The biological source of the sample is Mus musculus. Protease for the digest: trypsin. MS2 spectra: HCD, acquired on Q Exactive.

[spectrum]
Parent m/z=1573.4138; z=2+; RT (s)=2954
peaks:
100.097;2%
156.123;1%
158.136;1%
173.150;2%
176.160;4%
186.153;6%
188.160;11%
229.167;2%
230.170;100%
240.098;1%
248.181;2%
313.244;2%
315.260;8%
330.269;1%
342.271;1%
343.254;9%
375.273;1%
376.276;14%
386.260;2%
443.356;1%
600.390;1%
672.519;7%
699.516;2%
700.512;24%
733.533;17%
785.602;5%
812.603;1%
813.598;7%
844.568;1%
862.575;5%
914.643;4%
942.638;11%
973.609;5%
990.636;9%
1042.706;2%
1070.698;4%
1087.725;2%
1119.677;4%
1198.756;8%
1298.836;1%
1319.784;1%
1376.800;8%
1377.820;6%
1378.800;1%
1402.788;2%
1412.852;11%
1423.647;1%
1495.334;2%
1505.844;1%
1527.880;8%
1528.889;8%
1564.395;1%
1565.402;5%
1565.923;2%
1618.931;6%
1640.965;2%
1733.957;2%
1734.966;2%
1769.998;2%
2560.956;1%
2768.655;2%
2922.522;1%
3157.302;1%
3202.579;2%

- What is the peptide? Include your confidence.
  (tmt)-IK(tmt)LEQQVDDLEGSLEQEK(tmt)K(tmt) (confident)

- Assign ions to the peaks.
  {"y1": 376.276, "y2": 733.533, "y3": 862.575, "y4": 990.636, "y5": 1119.677, "y7": 1319.784, "y8": 1376.800, "y9": 1505.844, "y10": 1618.931, "y11": 1733.957, "b1": 343.254, "b2": 700.512, "b3": 813.598, "b4": 942.638, "b5": 1070.698, "b6": 1198.756, "b8": 1412.852, "b9": 1527.880, "b10": 1640.965, "b11": 1769.998, "y3-H2O": 844.568, "y4-NH3": 973.609, "a1": 315.260, "a2": 672.519, "a3": 785.602, "a4": 914.643, "a5": 1042.706, "p-H2O++": 1564.395, "int. K(tmt)LE": 600.390, "cleaved tag": 230.170, "b9 M+1": 1528.889, "y11 M+1": 1734.966}